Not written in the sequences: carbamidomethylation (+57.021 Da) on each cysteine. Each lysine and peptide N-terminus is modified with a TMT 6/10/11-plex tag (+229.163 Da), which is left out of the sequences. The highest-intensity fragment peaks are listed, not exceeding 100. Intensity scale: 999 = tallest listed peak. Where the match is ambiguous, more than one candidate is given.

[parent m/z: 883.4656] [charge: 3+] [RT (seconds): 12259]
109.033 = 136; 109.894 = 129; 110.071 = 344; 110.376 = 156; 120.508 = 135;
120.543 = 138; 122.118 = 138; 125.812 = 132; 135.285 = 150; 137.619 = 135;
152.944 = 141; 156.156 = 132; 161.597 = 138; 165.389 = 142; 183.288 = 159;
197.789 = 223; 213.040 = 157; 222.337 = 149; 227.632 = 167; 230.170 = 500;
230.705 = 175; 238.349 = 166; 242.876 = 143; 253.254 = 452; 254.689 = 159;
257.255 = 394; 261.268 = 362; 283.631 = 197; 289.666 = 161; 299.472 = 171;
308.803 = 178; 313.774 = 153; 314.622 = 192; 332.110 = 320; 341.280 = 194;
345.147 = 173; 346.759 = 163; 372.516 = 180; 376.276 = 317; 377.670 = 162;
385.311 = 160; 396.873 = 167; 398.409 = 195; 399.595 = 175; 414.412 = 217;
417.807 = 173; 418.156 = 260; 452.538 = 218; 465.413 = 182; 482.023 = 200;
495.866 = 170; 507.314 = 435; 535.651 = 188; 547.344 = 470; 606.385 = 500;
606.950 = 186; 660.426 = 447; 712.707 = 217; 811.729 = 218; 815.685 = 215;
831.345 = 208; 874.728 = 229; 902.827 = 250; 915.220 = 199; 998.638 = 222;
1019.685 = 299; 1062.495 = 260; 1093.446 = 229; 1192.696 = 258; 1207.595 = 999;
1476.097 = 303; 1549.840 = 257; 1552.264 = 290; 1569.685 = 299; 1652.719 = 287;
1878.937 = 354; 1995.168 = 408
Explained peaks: 110.071 (imm H), 230.170 (tag ion), 376.276 (y1), 507.314 (y2), 547.344 (b3), 606.385 (y3), 660.426 (b4), 1207.595 (b9)
Leading candidate: FGLITDDTDVEELIDHVMK, probable, 90%
PTMs: only the fixed ones
Precursor error: -2.7 ppm
Matched intensity: 22%
Species: Mytilus galloprovincialis
Precursor neutral mass: 2647.375 Da
Order not shown by the fragments: F1-L3, T5-D9, V10-H16

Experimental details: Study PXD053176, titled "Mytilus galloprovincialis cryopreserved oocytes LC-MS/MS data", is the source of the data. Species of origin: Mytilus galloprovincialis. Sample conditions: material: oocytes; multiplexed conditions: seawater control, DMSO 1.5 M, ethylene glycol 1.5 M, each cryoprotectant with flash freezing or monitored slow freezing; fraction: 5. Digestion of the proteins employed trypsin. For these measurements the instrument was LTQ Orbitrap Elite.